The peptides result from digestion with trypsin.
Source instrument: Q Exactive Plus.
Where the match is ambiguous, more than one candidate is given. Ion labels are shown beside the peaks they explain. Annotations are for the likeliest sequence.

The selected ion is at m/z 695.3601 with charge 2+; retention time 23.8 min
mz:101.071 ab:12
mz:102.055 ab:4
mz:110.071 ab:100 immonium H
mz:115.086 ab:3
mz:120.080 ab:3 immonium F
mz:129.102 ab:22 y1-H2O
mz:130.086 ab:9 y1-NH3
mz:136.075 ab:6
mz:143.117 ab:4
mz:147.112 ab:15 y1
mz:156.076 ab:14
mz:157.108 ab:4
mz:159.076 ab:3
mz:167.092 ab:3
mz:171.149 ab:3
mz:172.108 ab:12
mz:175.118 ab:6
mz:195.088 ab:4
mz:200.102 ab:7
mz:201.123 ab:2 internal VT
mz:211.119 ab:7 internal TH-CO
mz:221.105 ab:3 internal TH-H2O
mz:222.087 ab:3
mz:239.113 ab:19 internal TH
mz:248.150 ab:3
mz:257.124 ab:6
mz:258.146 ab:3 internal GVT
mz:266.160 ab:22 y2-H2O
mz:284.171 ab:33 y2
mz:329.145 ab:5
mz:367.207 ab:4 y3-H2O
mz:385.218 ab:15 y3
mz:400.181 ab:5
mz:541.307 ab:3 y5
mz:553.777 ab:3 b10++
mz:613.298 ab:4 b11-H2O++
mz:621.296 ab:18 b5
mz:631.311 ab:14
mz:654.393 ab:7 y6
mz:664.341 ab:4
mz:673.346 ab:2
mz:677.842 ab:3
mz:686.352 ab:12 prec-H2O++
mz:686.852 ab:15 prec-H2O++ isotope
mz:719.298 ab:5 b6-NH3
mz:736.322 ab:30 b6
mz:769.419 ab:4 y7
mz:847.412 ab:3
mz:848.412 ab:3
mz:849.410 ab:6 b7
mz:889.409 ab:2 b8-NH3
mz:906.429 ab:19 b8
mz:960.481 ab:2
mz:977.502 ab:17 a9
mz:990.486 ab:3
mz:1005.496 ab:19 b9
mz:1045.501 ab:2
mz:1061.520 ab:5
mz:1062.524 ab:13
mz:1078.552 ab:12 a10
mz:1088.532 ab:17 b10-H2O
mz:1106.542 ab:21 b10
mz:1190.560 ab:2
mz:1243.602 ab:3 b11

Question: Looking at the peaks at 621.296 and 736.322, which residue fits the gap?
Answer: The residue mass of aspartate (D) is 115.027, which matches the gap of 115.026.

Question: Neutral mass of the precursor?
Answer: M = (m/z − 1.00728) × 2 = 1388.706 Da.

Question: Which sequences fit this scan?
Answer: RTFTDDLGVTHK, probability 0.99

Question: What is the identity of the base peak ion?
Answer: That peak, m/z 110.071, is immonium H: the immonium ion of histidine.

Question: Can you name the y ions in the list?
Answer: y1, y2, y3, y5, y6 and y7.